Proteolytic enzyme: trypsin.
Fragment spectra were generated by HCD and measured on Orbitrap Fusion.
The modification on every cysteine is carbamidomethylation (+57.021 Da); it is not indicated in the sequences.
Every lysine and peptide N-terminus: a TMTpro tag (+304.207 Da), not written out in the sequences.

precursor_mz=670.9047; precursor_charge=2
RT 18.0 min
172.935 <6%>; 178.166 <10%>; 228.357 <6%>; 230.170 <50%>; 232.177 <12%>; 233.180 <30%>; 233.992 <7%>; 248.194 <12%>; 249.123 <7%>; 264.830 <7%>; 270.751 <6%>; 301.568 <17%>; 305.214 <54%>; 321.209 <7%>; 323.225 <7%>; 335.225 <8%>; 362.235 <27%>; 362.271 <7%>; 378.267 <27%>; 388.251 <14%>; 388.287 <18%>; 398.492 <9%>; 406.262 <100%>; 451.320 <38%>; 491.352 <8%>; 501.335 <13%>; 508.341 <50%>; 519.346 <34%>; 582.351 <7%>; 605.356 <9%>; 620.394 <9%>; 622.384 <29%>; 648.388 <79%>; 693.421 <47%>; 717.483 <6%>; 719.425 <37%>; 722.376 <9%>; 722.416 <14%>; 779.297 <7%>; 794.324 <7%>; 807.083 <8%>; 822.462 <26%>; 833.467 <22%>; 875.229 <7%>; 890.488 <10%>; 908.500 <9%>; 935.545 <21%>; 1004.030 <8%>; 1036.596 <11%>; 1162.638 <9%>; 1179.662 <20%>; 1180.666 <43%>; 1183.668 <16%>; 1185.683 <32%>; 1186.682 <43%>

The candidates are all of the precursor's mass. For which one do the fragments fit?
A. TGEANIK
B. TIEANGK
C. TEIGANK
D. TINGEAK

The peptide is TIEANGK (B). b and y ion matches: 4 for A, 12 for B, 6 for C and 6 for D.

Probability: 0.99
Ion assignments: b1 406.26; b3 648.39; tag ion 305.21; y2 508.34; y4 693.42; y1 451.32; b4 719.43; b2 519.35; y3 622.38; a1 378.27; y5 822.46; b5 833.47; y6 935.55; b2-H2O 501.34; b6 890.49; a3 620.39; y3-NH3 605.36; a2 491.35